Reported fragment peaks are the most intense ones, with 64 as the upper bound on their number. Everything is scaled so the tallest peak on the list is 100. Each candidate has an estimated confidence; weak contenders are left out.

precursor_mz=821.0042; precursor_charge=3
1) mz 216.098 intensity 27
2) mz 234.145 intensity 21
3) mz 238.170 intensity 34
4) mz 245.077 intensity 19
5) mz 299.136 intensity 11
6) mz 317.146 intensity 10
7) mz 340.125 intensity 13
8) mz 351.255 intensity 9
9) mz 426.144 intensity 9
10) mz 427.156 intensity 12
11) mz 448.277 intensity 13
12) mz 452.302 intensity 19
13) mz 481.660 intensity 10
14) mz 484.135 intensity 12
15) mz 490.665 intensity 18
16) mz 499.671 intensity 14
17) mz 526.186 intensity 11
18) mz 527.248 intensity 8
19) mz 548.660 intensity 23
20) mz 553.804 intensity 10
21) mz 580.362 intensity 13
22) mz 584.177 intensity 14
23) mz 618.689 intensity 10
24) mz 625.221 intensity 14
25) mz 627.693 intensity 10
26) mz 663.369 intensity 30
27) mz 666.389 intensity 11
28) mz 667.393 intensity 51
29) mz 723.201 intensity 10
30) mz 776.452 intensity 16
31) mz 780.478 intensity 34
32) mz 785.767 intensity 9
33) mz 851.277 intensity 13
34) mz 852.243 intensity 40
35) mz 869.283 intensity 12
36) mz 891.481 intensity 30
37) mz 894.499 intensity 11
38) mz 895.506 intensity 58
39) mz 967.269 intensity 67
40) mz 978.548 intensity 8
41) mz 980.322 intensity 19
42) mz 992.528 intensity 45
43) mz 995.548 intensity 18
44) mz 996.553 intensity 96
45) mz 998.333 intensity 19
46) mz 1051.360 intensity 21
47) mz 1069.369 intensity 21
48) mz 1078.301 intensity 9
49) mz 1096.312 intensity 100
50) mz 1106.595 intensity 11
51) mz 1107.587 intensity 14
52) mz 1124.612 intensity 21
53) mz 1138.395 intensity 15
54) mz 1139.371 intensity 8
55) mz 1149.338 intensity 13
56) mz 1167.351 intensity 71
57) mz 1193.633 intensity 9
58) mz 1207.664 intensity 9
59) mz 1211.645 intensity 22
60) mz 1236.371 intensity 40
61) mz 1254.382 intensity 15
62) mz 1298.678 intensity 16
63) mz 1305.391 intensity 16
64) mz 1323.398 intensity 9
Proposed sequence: DSHSS[+79.9663]EEDEASSQTDLSQTISK (confidence 85%); DSHS[+79.9663]SEEDEASSQTDLSQTISK (confidence 15%)
The fragments leave the site open.
Mods: phosphorylation on S5
Molecular formula: C93H150N27O49P
Calculated monoisotopic mass: 2459.9813 Da
From protein: Torsin-1A-interacting protein 1 (TOR1AIP1, Q5JTV8)
Order not shown by the fragments: D1-H3, S5-E6, S12-Q13, S17-Q18, T19-I20, S21-K22
Matched peaks (best match): 216.098 = internal SQ | 234.145 = y2 | 245.077 = internal ED | 299.136 = internal SQT-18 | 317.146 = internal SQT | 340.125 = b3 | 427.156 = b4 | 448.277 = y4 | 484.135 = b8(2+) | 499.671 = b9-98(2+) | 548.660 = b9(2+) | 584.177 = b10(2+) | 618.689 = b11-18(2+) | 625.221 = b6-98 | 627.693 = b11(2+) | 663.369 = y6 | 723.201 = b6 | 776.452 = y7 | 785.767 = b14(2+) | 852.243 = b7 | 891.481 = y8 | 967.269 = b8 | 992.528 = y9 | 998.333 = b9-98 | 1069.369 = b10-98 | 1078.301 = b9-18 | 1096.312 = b9 | 1149.338 = b10-18 | 1167.351 = b10 | 1236.371 = b11-18 | 1254.382 = b11 | 1323.398 = b12-18

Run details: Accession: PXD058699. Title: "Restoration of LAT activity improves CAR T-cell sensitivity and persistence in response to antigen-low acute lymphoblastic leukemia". The sample comes from Homo sapiens. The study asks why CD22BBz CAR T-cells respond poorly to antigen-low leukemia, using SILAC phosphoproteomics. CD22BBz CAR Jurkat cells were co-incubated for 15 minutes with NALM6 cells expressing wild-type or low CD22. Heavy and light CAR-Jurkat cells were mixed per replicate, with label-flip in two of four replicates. Recorded for this sample: strain: Jurkat (CD22BBz CAR clone) co-incubated with NALM6; material: cells; time: 15 min co-incubation; extract: phosphopeptides (TiO2 and Fe-NTA enrichment); fraction: high pH fraction 6. Enzymatic digestion was performed using trypsin. The measurements used Q Exactive HF-X as the mass spectrometer and HCD for fragmentation.